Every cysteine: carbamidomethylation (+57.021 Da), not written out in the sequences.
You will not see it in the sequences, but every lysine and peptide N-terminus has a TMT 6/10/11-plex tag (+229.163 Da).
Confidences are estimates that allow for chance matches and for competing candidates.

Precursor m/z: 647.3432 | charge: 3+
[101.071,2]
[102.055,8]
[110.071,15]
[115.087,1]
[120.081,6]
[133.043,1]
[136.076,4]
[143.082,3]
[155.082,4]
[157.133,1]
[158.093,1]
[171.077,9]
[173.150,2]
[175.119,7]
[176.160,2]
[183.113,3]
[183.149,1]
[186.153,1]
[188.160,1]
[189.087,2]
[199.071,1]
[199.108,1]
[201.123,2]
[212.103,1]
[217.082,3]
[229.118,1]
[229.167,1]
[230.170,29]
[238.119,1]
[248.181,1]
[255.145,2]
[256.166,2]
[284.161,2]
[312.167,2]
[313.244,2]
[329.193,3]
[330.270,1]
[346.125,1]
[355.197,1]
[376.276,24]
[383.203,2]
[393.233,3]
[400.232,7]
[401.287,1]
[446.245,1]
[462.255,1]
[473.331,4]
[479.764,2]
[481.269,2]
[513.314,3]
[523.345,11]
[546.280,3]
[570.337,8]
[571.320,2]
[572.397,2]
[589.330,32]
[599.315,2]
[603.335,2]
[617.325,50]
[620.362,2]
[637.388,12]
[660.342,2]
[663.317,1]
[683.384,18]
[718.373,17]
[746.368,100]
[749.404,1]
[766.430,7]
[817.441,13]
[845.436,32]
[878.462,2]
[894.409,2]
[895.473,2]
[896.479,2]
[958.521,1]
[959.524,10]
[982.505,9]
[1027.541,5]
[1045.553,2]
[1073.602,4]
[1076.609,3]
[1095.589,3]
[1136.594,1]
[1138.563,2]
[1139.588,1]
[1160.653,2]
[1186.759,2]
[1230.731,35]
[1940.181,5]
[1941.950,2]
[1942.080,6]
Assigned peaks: 102.055 imm(E) | 110.071 imm(H) | 120.081 imm(F) | 136.076 imm(Y) | 183.113 internal-LS-H2O | 189.087 internal-SE-CO | 199.071 internal-SE-H2O | 201.123 internal-LS | 217.082 internal-SE | 229.118 internal-EV | 230.170 whole tag | 346.125 internal-SEE | 376.276 y1 | 393.233 b1 | 462.255 b2-H2O | 479.764 b6²⁺ | 523.345 y2 | 589.330 a3 | 599.315 b3-H2O | 617.325 b3 | 620.362 y3-NH3 | 637.388 y3 | 718.373 a4 | 746.368 b4 | 749.404 y4-NH3 | 766.430 y4 | 817.441 a5 | 845.436 b5 | 895.473 y5 | 896.479 y5 isotope | 958.521 b6 | 982.505 y6 | 1027.541 b7-H2O | 1045.553 b7 | 1095.589 y7
Peptide: YSHEVLSEENFK
Conf.: 0.99
Mods: only the fixed ones; Calculated monoisotopic mass: 1939.0093 Da; Mass error: -0.8 ppm; Intensity explained: 68%; Bond coverage: 10 of 11; Order not fixed by the main ion series: S2-H3

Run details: Sample: Homo sapiens. Sample conditions: material: esophageal biopsy; multiplexed: Barrett's esophagus, paired adjacent normal and non-Barrett's control biopsies. Proteolysis was carried out with trypsin. Data acquired on Q Exactive HF-X. The software merged each recognised isotope cluster into one peak at charge 1.